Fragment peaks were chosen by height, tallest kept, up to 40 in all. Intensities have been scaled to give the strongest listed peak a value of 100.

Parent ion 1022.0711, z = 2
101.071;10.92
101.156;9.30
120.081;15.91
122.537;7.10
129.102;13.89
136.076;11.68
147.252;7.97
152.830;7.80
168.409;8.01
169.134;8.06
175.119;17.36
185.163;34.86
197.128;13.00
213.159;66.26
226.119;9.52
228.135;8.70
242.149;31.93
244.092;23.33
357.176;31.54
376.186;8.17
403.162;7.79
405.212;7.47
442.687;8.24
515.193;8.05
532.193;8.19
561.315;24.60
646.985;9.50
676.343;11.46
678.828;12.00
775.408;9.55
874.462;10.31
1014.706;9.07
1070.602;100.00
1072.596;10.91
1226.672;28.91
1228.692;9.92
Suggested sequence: IVLQDFTGVPVVVDLAAMR [very likely, 90%]
Theoretical neutral mass: 2042.1234 Da | Precursor error: +2.1 ppm | Share of listed intensity explained: 56% | Bond coverage: 7 of 18 | Stretches of unproven order: I1-V2, L3-T7, V9-V12, L15-M18
Fragment ions: 101.071 = immonium Q, 120.081 = immonium F, 169.134 = VP-CO internal, 175.119 = y1, 185.163 = a2, 197.128 = VP internal, 213.159 = b2, 242.149 = LQ internal, 244.092 = QD internal, 357.176 = LQD internal, 405.212 = FTGV internal, 561.315 = y5, 676.343 = y6, 775.408 = y7, 874.462 = b8, 1226.672 = y12

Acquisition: Peptides were generated by digestion with trypsin. Acquisition: HCD on Q Exactive.